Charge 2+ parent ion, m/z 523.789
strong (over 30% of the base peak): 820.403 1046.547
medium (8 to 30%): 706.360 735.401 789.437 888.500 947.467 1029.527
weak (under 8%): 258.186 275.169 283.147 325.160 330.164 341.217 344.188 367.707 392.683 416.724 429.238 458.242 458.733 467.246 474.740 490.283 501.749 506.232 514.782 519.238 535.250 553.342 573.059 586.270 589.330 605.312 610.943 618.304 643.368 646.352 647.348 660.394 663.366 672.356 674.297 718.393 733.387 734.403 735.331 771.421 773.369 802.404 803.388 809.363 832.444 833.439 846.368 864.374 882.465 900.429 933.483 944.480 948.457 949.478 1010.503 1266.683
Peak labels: 341.217 is b_3 | 458.242 is y_7-H2O++ | 458.733 is y_7-NH3++ | 467.246 is y_7++ | 490.283 is y_3 | 514.782 is precursor-H2O++ | 605.312 is y_4 | 706.360 is y_5 | 771.421 is b_6 | 820.403 is y_6 | 933.483 is y_7
Proposed sequence: LINTDK[hydroxyisobutyryl]EK
Posterior probability: 80%
Alternative assignments: LINTDKEK[hydroxyisobutyryl] - 5%
Localization is not certain.
Protein: SEC24 homolog C, COPII coat complex component (Sec24c, G3X972) | Residues: 665-672 | Precursor neutral mass: 1045.563 Da

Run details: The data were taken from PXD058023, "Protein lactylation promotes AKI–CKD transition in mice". Derived from Mus musculus. The study asks whether protein lactylation drives the transition from acute kidney injury to chronic kidney disease in mice. Severe and moderate ischemic AKI models (35 or 25 min bilateral renal ischemia) were compared, and the lactylome of kidney tissue was profiled over time after injury. Sample conditions: material: kidney. Enzyme: trypsin. Acquisition instrument: timsTOF Pro. The software merged each recognised isotope cluster into one peak at charge 1.